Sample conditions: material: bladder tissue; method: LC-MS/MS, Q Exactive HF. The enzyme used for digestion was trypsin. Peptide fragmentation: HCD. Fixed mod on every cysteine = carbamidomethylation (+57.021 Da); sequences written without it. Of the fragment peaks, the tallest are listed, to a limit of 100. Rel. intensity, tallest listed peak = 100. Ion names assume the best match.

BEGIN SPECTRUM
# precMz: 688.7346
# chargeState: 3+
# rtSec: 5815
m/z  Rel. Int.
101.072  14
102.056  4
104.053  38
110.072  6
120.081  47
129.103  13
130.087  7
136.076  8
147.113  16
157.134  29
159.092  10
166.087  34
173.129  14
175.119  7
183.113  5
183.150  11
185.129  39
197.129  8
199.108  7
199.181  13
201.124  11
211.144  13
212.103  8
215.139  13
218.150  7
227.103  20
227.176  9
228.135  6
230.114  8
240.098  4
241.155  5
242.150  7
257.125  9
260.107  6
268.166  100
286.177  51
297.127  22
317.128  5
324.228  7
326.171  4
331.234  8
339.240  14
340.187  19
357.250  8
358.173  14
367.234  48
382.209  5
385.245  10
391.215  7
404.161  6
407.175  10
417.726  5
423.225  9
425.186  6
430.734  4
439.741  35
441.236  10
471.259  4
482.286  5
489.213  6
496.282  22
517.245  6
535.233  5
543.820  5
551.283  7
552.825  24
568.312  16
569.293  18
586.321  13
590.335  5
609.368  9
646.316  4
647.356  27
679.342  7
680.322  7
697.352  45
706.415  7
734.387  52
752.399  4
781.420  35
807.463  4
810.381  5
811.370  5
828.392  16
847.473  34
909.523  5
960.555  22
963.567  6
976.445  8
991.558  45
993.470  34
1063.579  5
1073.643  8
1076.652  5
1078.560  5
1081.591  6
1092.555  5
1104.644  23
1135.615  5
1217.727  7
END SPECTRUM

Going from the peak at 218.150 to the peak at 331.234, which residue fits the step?
Spacing 113.084 -> leucine or isoleucine (L/I), residue mass 113.084.

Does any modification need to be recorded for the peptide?
None to report.

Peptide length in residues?
19 residues long.

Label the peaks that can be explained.
147.11 = y1 +K | 218.15 = y2 +A | 331.23 = y3 +L | 590.34 = y5 +MQ | 647.36 = y6 +G | 734.39 = y7 +S | 847.47 = y8 +L | 960.56 = y9 +L | 1073.64 = y10 +L | 199.11 = b2 +TP | 781.42 = b7 | 391.22 = b7^2+ | 439.74 = b8^2+ +P | 991.56 = b9 +L | 496.28 = b9^2+ | 1104.64 = b10 +L | 552.83 = b10^2+ | 1217.73 = b11 +L | 609.37 = b11^2+ | 129.10 = y1-18 | 130.09 = y1-17 | 201.12 = y2-17 | 382.21 = b7-18^2+ | 430.73 = b8-18^2+ | 543.82 = b10-18^2+ | 963.57 = a9 | 1076.65 = a10 | 317.13 = int GMQ | 324.23 = int PLL | 340.19 = int EPL | 404.16 = int SGMQ | 441.24 = int TEPL | 101.07 = Q immonium | 102.06 = E immonium | 104.05 = M immonium

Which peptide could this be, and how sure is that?
TPRPVTEPLLLLSGMQLAK [almost certain]

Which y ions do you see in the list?
y1, y2, y3, y5, y6, y7, y8, y9 and y10.

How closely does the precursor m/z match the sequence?
Using the theoretical m/z of 688.7344, one obtains an error of +0.3 ppm.

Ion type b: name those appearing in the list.
b2, b7, b8, b9, b10 and b11.

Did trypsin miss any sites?
No missed sites.